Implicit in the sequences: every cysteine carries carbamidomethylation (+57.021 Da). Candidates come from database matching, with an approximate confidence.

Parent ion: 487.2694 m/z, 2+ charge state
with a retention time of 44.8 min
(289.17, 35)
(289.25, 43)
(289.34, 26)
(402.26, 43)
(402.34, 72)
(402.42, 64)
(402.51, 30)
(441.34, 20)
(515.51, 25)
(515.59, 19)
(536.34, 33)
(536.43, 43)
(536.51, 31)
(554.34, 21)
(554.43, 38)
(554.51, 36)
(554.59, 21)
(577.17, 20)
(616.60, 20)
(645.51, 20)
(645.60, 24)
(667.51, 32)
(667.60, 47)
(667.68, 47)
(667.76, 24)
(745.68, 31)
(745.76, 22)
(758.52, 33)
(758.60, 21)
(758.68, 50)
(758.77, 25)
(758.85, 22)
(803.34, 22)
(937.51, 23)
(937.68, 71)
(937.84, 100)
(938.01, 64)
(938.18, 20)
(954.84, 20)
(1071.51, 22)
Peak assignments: 289.25 y2 +NR, 402.34 y3 +I, 515.51 y4 +L, 616.60 y5 +T, 745.68 y6 +E, 441.34 b4-18, 554.43 b5-18, 667.51 b6-18
Best hit: EVETLINR
Certainty: 90%
PTMs: none
Error: +0.2 ppm
Explained intensity: 20%
Bonds covered: 5 of 7
Order taken from the database: E1-V2, N7-R8

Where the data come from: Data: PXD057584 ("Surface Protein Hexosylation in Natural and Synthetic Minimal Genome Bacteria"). Organisms in this study: Mycoplasmoides genitalium G37 and Mycoplasma mycoides subsp. capri str. GM12. The sample: strain: JCVI-Syn3A; material: membrane-enriched cell fraction; genotype: synthetic minimal genome; medium: SP4 medium with 3 mg/mL maltose; time: stationary phase; extract: trypsin/Lys-C digest, C18 cleanup. Enzyme: trypsin. Tandem mass spectra were obtained on LTQ Orbitrap Velos Pro. Fragment masses are of low resolution, good to about 0.5 m/z.